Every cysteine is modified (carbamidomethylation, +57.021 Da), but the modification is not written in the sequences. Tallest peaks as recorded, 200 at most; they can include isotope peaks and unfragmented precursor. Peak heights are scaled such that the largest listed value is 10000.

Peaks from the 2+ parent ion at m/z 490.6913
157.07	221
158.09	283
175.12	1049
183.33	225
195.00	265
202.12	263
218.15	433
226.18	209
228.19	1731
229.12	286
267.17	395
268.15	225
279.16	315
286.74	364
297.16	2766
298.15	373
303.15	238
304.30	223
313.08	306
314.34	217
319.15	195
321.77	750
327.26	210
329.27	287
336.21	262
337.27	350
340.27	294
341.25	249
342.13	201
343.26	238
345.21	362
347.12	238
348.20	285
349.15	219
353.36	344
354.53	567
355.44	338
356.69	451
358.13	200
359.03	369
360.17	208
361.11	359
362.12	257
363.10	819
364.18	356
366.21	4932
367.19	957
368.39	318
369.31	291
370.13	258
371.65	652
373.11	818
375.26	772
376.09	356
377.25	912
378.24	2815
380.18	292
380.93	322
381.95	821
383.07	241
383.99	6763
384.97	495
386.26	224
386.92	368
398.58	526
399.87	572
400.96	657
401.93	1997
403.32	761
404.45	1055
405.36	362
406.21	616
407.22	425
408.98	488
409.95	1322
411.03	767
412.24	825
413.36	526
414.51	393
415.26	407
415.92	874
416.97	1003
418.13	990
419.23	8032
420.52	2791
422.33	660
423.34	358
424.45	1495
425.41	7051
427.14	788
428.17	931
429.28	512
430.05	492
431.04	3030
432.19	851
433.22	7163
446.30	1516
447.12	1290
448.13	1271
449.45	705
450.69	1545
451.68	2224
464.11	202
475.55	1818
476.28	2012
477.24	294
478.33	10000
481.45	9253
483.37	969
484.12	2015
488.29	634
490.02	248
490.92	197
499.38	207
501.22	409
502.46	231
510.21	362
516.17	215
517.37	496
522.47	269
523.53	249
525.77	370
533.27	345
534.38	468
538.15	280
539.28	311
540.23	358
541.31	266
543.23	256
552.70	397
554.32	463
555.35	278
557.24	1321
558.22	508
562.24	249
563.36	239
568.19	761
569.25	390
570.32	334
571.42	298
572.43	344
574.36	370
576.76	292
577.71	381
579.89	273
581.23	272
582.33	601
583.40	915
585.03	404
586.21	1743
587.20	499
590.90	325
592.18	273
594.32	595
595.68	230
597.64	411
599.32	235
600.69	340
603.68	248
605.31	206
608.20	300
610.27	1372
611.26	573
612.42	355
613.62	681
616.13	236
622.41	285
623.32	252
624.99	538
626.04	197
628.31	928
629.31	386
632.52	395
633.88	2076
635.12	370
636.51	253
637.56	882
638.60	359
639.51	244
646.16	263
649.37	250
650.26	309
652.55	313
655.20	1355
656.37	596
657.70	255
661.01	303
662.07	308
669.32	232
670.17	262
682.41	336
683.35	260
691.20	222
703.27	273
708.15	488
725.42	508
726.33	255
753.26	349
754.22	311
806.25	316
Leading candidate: RAS[+79.9663]S[+79.9663]PFR
Confidence: 0.99
Modifications: phosphorylation on S3 and phosphorylation on S4 | Formula: C35H59N13O16P2 | Monoisotopic mass: 979.3678 Da | Precursor error: +0.3 ppm | Share of listed intensity explained: 19% | Cleavages seen: 4 of 6 | Protein match: Nucleolar and coiled-body phosphoprotein 1 (Nolc1, E9Q5C9) | Position in protein: 623-629 | Protein's organism: Mus musculus | Measured neutral mass: 979.368 Da
Ions assigned: y1 175.12 | b2 228.19 | b3-H3PO4 297.16 | b3-H2O or y5^2 377.25 | b3-NH3 378.24 | y3 419.23 | b4-H3PO4 464.11 | prec-H2O^2 481.45 | y4 586.21 | y4 isotope 587.20 | y5-H3PO4 655.20 | y5-H3PO4 isotope 656.37

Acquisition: Sample source (organism): Mus musculus. Experimental condition: strain: JAWS II; extract: TiO2 phosphopeptide enrichment. Instrument for these spectra: LTQ Orbitrap Elite. Fragment masses are of low resolution, good to about 0.5 m/z.